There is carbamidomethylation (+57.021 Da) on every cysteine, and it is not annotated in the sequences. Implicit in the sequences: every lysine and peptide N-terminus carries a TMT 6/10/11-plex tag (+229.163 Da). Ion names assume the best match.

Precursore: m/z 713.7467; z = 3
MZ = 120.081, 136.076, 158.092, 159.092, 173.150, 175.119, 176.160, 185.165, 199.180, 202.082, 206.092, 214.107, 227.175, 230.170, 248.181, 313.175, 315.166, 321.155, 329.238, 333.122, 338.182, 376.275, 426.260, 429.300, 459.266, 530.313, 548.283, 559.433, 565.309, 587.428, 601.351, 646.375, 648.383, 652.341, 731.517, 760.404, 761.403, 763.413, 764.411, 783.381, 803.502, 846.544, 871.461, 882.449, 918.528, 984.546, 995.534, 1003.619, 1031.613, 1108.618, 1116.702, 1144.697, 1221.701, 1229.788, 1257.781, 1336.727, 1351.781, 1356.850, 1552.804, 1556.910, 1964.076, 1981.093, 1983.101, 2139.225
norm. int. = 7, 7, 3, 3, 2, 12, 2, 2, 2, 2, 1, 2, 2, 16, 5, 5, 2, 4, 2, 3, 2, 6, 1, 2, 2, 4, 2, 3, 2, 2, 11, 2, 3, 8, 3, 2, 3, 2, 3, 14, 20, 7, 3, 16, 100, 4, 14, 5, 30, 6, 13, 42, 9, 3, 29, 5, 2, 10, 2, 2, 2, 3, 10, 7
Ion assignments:
| m/z | ion |
|---|---|
| 175.119 | y1 +R |
| 338.182 | y2 +Y |
| 565.309 | y4 +NL |
| 652.341 | y5 +S |
| 783.381 | y6 +M |
| 882.449 | y7 +V |
| 995.534 | y8 +L |
| 1108.618 | y9 +L |
| 1221.701 | y10 +L |
| 1336.727 | y11 +D |
| 1552.804 | y13 +TD |
| 587.428 | b1 +K |
| 803.502 | b3 +TD |
| 918.528 | b4 +D |
| 1031.613 | b5 +L |
| 1144.697 | b6 +L |
| 1257.781 | b7 +L |
| 1356.850 | b8 +V |
| 158.092 | y1-NH3 |
| 321.155 | y2-NH3 |
| 548.283 | y4-NH3 |
| 1556.910 | b10-H2O |
| 559.433 | a1 |
| 1003.619 | a5 |
| 1116.702 | a6 |
| 1229.788 | a7 |
| 2139.225 | precursor |
| 199.180 | int LL-CO |
| 202.082 | int SN |
| 227.175 | int LL |
| 315.166 | int SNL |
| 333.122 | int MSN |
| 136.076 | imm(Y) |
| 230.170 | cleaved tag |
Proposed peptide: KTDDLLLVMSNLYR
Reliability: 99%
Modified residues: only the fixed ones | Chemical formula: C90[13C]8H165N21[15N]2O27S | Theoretical neutral mass: 2138.2175 Da | Error: +0.4 ppm | Matched intensity: 79% | Precursor neutral mass: 2138.218 Da | Order not shown by the fragments: T2-D3, N11-L12

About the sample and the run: Recorded for this sample: organism: Eulimnogammarus verrucosus; material: whole body; mixed conditions: heat shock (24.6 °C, 24 h), control 6 °C before and after exposition, pooled reference. Digested with trypsin. Instrument: Q Exactive. These are deconvoluted peaks, so an ion of higher charge, the precursor included, can appear at its 1+ m/z.